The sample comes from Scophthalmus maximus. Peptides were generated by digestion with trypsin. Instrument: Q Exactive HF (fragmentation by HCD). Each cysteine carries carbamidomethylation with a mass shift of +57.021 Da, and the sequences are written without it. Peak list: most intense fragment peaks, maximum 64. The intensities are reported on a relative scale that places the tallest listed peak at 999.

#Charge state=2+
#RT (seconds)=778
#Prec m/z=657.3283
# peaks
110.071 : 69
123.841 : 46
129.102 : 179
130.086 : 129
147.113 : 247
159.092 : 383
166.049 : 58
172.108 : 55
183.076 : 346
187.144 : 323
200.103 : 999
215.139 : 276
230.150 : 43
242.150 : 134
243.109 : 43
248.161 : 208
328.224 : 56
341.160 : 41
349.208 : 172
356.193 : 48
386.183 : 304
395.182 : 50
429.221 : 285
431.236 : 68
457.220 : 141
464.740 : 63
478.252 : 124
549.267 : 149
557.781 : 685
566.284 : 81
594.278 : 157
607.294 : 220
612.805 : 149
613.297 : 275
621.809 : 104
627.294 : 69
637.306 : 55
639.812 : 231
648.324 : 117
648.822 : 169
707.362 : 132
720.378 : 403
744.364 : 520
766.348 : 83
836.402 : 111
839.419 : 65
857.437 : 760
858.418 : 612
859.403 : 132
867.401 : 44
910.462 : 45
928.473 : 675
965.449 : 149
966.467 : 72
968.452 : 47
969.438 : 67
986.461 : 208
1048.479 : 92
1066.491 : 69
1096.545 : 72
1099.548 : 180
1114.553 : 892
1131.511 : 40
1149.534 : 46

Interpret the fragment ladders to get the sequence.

The precursor, m/z 657.3283 with charge state 2+, has neutral mass 1312.642 Da.

With water plus a proton (19.018) as the starting point, the y ladder from the C-terminus reads:
y1 147.113: +128.095 = K
y2 248.161: +101.048 = T
y3 349.208: +101.047 = T
y4 478.252: +129.044 = E
y5 607.294: +129.042 = E
y6 720.378: +113.084 = L/I
y7 857.437: +137.059 = H
y8 928.473: +71.036 = A
y9 1114.553: +186.080 = W
Gap between the last y ion and the whole peptide (MH+): 199.10 = a gap consistent with A + Q

Here is the b series, read from the N-terminus and starting from a proton (1.007):
b2 200.103: +199.096 = a gap consistent with A + Q
b3 386.183: +186.080 = W
b4 457.220: +71.037 = A
b5 594.278: +137.058 = H
b6 707.362: +113.084 = L/I
b7 836.402: +129.040 = E
b8 965.449: +129.047 = E
b9 1066.491: +101.042 = T
Spacing between the final b ion and MH+ minus water: 229.15 = a gap consistent with K + T

Sequence with mass gaps: {199.096}WAHLEETTK. Mass does not tell L from I, so L stands for either.

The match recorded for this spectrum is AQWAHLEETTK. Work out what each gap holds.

- AQ: calculated 199.096, observed 199.096
Calculated mass 1312.641 Da; observed 1312.642 Da.

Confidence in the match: high
Peaks accounted for: imm. H = 110.071; y1-H2O = 129.102; y1-NH3 = 130.086; y1 = 147.113; imm. W = 159.092; a2 = 172.108; b2-NH3 = 183.076; b2 = 200.103; y2-H2O = 230.150; y2 = 248.161; y3 = 349.208; b3 = 386.183; internal-WAH = 395.182; y7(2+) = 429.221; b4 = 457.220; y8(2+) = 464.740; y4 = 478.252; y9-NH3(2+) = 549.267; y9(2+) = 557.781; a5 = 566.284; b5 = 594.278; y5 = 607.294; y10-H2O(2+) = 612.805; y10-NH3(2+) = 613.297; y10(2+) = 621.809; precursor-H2O(2+) = 648.324; precursor-H2O(2+)+i = 648.822; b6 = 707.362; y6 = 720.378; b7 = 836.402; y7-H2O = 839.419; y7 = 857.437; y8-H2O = 910.462; y8 = 928.473; b8 = 965.449; b9-H2O = 1048.479; b9 = 1066.491; y9-H2O = 1096.545; y9 = 1114.553; b10-H2O = 1149.534
Probable second peptide in the scan: TIIQNPTDQQR/2 at m/z 657.35, with b2 = 215.139; b3 = 328.224; y3 = 431.236; y6 = 744.364; y8 = 986.461; y9 = 1099.548